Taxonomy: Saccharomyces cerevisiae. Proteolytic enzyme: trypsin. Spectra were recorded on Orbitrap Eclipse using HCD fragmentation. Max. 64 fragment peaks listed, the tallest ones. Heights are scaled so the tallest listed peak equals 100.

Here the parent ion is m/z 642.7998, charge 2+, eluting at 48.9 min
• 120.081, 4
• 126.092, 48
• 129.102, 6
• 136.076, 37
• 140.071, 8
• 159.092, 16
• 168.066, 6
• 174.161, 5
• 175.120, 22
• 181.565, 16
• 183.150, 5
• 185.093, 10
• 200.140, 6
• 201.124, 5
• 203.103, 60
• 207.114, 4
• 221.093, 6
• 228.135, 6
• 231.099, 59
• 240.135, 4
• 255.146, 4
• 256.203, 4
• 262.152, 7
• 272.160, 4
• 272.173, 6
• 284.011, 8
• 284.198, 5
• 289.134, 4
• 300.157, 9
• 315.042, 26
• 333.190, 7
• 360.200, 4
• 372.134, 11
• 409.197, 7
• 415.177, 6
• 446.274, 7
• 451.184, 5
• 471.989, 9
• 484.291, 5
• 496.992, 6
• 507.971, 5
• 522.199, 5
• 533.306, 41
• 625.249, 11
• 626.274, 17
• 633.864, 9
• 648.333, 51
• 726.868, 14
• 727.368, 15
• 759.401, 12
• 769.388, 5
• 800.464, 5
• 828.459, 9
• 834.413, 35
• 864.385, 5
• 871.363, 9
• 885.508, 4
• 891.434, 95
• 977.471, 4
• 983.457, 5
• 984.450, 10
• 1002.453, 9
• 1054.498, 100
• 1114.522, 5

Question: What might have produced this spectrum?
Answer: TEYGWDSLASR, very high, 99%

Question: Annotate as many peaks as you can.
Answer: 136.076 = immonium Y, 159.092 = immonium W, 175.120 = y1, 201.124 = int(SL), 203.103 = a2, 221.093 = int(YG), 231.099 = b2, 262.152 = y2, 272.160 = int(SLA), 333.190 = y3, 409.197 = y7-NH3++, 446.274 = y4, 451.184 = b4, 522.199 = int(YGWD), 533.306 = y5, 648.333 = y6, 834.413 = y7, 891.434 = y8, 1054.498 = y9

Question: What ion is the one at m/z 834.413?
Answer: m/z 834.413 represents y7, namely the last 7 residues (WDSLASR), charge 1+.

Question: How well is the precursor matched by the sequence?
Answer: The theoretical m/z is 642.7964, which gives an error of +5.3 ppm.